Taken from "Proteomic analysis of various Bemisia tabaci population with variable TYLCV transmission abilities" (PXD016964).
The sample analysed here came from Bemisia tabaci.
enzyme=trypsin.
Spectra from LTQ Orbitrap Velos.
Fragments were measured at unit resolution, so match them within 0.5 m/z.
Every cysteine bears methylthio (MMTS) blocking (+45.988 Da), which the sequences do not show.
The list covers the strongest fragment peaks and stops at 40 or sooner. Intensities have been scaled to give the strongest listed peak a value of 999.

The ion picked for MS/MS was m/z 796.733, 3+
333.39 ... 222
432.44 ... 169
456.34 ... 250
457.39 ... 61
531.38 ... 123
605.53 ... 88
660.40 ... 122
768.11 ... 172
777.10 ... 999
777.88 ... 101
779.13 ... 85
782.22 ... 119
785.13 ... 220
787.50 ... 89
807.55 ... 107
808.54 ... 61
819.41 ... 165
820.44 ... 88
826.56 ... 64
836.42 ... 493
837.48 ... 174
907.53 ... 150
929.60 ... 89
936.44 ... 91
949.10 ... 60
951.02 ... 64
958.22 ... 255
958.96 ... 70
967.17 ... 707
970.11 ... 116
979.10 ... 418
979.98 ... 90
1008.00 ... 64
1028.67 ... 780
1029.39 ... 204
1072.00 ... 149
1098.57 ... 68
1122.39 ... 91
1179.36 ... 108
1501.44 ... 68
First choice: NNNIPIAVATNSGGEEFEVVSAR, probability 99%
Modifications: none
Elemental formula: C101H162N30O37
Protein match: Pseudouridine-5'-phosphatase (BEMITA_LOCUS7197, A0A9P0F482)
Location: 103-125
Protein's organism: Bemisia tabaci
Explained peaks: 777.10 is y15++ | 1028.67 is b20++ | 967.17 is y19++ | 836.42 is b8 | 979.10 is b19++ | 958.22 is y19-H2O++ | 456.34 is b4 | 333.39 is y3 | 837.48 is b8 iso1 | 768.11 is y15-H2O++ | 432.44 is y4 | 819.41 is b8-NH3 | 907.53 is b9 | 531.38 is y5 | 660.40 is y6 | 970.11 is b19-H2O++ | 1179.36 is y11 | 807.55 is y7 | 1122.39 is y10 or b11 | 936.44 is y8 | 929.60 is b18++ | 605.53 is b12++ | 820.44 is b8-NH3 iso1 | 1098.57 is b22-H2O++ | 826.56 is y16++ | 457.39 is b4 iso1